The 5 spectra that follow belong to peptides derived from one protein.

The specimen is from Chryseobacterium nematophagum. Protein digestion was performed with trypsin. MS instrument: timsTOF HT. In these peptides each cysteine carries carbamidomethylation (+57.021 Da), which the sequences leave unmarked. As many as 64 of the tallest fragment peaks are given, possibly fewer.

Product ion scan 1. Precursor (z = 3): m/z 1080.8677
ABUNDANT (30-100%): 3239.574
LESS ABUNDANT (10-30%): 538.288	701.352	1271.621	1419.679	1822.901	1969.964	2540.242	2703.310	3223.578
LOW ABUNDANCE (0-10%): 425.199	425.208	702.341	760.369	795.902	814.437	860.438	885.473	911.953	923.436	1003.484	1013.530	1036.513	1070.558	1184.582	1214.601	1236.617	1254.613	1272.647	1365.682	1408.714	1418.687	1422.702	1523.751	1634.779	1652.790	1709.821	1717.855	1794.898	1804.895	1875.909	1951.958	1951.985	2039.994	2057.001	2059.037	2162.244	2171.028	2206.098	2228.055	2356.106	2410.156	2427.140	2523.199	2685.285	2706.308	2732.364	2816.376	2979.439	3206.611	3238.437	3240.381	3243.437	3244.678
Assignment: FREAGNFTISLEGTEGLFSNGQAIYLYDK
Estimated probability: 99%
Annotation: 701.352 -> y5, 1969.964 -> b18, 1271.621 -> y11, 1822.901 -> b17, 2540.242 -> b24, 2703.310 -> b25, 1419.679 -> y12 isotope, 538.288 -> y4, 1709.821 -> b16, 2816.376 -> b26, 2057.001 -> b19, 1951.958 -> b18-H2O, 2979.439 -> b27, 1652.790 -> b15, 1418.687 -> y12, 1184.582 -> y10, 1070.558 -> y9, 2356.106 -> b22, 2171.028 -> b20, 911.953 -> b17²⁺, 1794.898 -> a17, 1804.895 -> b17-H2O, 814.437 -> y6, 2427.140 -> b23, 1036.513 -> b9, 425.199 -> y3, 1365.682 -> b12, 2685.285 -> b25-H2O, 2523.199 -> b24-NH3, 1422.702 -> b13, 1634.779 -> b15-H2O, 885.473 -> y7, 2039.994 -> b19-NH3, 1013.530 -> y8, 1875.909 -> y17, 1408.714 -> b26²⁺, 2228.055 -> b21, 1717.855 -> y15, 1254.613 -> y11-NH3, 923.436 -> b8, 1236.617 -> b11, 1523.751 -> b14, 2410.156 -> b23-NH3

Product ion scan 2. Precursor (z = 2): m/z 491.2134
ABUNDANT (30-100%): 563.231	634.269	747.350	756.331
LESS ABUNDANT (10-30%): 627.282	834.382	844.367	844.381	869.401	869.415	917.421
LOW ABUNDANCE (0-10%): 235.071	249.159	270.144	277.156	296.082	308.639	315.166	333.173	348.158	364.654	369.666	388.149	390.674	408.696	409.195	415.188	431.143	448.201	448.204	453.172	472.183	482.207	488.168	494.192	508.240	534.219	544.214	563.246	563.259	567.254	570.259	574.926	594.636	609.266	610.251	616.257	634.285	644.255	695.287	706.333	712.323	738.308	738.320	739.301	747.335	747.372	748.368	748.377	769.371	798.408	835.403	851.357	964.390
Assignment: M[Oxidation]SLADDEGK
Estimated probability: 99%
Annotation: 634.269 -> y6, 747.350 -> y7, 563.231 -> y5, 834.382 -> y8, 333.173 -> y3, 348.158 -> b3, 616.257 -> y6-H2O, 448.204 -> y4, 315.166 -> y3-H2O, 534.219 -> b5, 482.207 -> parent-H2O²⁺, 408.696 -> y8-H2O²⁺, 235.071 -> b2, 431.143 -> int(ADDE)

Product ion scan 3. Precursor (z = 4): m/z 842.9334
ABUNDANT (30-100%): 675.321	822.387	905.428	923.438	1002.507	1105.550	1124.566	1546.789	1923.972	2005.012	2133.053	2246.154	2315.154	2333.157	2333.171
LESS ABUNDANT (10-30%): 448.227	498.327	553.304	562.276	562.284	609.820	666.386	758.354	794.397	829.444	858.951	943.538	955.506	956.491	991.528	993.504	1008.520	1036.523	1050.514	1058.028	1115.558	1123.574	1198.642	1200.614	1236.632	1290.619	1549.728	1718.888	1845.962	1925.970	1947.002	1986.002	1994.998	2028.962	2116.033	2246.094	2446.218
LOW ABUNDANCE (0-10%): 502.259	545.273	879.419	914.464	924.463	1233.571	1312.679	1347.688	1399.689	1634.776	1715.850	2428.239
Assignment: FREAGNFTISLEGTEGLFSNGQAIYLYDKK
Estimated probability: 99%
Annotation: 905.428 -> b8-H2O, 923.438 -> b8, 2133.053 -> y19, 2333.171 -> y21, 1105.550 -> b10-H2O, 675.321 -> b6, 1546.789 -> y13, 822.387 -> b7, 2315.154 -> y21-H2O, 1002.507 -> y18²⁺, 2246.154 -> y20, 1036.523 -> b9, 829.444 -> y6, 1986.002 -> y18-H2O, 858.951 -> y15²⁺, 666.386 -> y5, 2116.033 -> y19-NH3, 1947.002 -> y17, 553.304 -> y4, 2446.218 -> y22, 1845.962 -> y16, 1123.574 -> b10, 993.504 -> y18-H2O²⁺, 794.397 -> a7, 609.820 -> b11-H2O²⁺, 1008.520 -> a9, 1198.642 -> y10, 1236.632 -> b11, 562.284 -> b10²⁺, 1058.028 -> y19-H2O²⁺, 2428.239 -> y22-H2O, 914.464 -> y16-H2O²⁺, 1634.776 -> b15-H2O, 1312.679 -> y11, 1347.688 -> y24²⁺, 1399.689 -> b26-H2O²⁺

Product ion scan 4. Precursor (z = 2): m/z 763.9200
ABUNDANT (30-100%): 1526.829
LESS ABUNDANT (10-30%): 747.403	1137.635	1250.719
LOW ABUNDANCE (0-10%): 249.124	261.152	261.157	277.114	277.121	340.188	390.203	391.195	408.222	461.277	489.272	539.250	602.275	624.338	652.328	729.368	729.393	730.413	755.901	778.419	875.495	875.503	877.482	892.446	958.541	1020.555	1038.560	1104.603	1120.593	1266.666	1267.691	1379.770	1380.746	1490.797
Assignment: FEIVYKPELFNK
Estimated probability: 99%
Annotation: 1526.829 -> parent, 747.403 -> y6, 1250.719 -> y10, 1137.635 -> y9, 390.203 -> b3, 1038.560 -> y8, 875.495 -> y7, 489.272 -> b4, 277.121 -> b2, 1379.770 -> y11, 249.124 -> a2, 652.328 -> b5, 461.277 -> a4, 340.188 -> int(PEL), 729.393 -> y6-H2O, 1120.593 -> y9-NH3, 1380.746 -> b11, 408.222 -> y3, 1020.555 -> y8-H2O, 624.338 -> a5, 1266.666 -> b10, 877.482 -> b7, 261.157 -> y2, 391.195 -> y3-NH3

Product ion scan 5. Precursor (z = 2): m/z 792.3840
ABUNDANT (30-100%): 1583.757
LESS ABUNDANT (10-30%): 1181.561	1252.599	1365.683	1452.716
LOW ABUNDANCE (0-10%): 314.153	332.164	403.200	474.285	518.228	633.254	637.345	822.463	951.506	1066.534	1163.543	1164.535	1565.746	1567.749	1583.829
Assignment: MSLADDEGKYWLR
Estimated probability: 99%
Annotation: 1583.757 -> parent, 1181.561 -> y9, 1252.599 -> y10, 1365.683 -> y11, 1452.716 -> y12, 1066.534 -> y8, 951.506 -> y7, 637.345 -> y4, 822.463 -> y6, 314.153 -> b3-H2O, 332.164 -> b3, 403.200 -> b4, 474.285 -> y3, 1163.543 -> y9-H2O, 633.254 -> b6, 518.228 -> b5, 1164.535 -> y9-NH3

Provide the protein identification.
T9SS C-terminal target domain-containing protein (D1632_04965, A0A3M7LFJ5).

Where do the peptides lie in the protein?
MSLADDEGK (582-590), MSLADDEGKYWLR (582-594), FREAGNFTISLEGTEGLFSNGQAIYLYDK (662-690), FREAGNFTISLEGTEGLFSNGQAIYLYDKK (662-691), FEIVYKPELFNK (716-727).

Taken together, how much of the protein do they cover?
covered=55; length=806 residues; coverage=7%